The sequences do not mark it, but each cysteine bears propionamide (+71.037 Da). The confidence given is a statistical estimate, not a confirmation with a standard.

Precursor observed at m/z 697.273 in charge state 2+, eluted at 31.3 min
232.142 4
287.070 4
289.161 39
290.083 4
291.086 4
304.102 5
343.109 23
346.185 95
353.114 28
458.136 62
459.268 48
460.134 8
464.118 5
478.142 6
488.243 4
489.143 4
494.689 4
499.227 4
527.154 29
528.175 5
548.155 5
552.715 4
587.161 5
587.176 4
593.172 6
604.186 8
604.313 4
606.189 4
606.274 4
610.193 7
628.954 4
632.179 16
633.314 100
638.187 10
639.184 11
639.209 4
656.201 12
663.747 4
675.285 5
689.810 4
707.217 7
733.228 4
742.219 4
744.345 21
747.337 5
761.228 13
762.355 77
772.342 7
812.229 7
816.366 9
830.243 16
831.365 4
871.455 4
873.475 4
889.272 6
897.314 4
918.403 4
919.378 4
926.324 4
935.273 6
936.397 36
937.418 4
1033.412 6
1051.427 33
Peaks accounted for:
m/z 232.142: y2
m/z 289.161: y3
m/z 346.185: y4
m/z 459.268: y5
m/z 633.314: y6
m/z 762.355: y7
m/z 936.397: y8
m/z 1051.427: y9
m/z 343.109: b3
m/z 458.136: b4
m/z 632.179: b5
m/z 761.228: b6
m/z 935.273: b7
m/z 744.345: y7-H2O
m/z 918.403: y8-H2O
m/z 919.378: y8-NH3
m/z 1033.412: y9-H2O
m/z 604.186: a5
m/z 733.228: a6
m/z 290.083: CD internal
m/z 460.134: CEC-H2O internal
m/z 478.142: CEC internal
m/z 593.172: CDCE internal
Peptide matches:
- [-17.0265]-QGCDCECLGGGR (99%)
PTMs: cyclisation to pyroglutamate on the N-terminus; Formula: C52H84N18O21S3; Share of listed intensity explained: 70%; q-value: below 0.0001; Protein's organism: Homo sapiens; Neutral mass: 1392.531 Da; Order not fixed by the main ion series: Q1-C3, G11-R12

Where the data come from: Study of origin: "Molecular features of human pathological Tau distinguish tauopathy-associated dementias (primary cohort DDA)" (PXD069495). Origin (species): Homo sapiens. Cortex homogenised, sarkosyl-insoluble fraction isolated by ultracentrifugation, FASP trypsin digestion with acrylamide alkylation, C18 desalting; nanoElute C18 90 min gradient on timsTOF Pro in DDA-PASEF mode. Sample details: material: cerebral cortex; clinical group: Alzheimer disease; extract: sarkosyl-insoluble fraction. The enzyme used for digestion was trypsin. What were the spectra measured on? timsTOF Pro.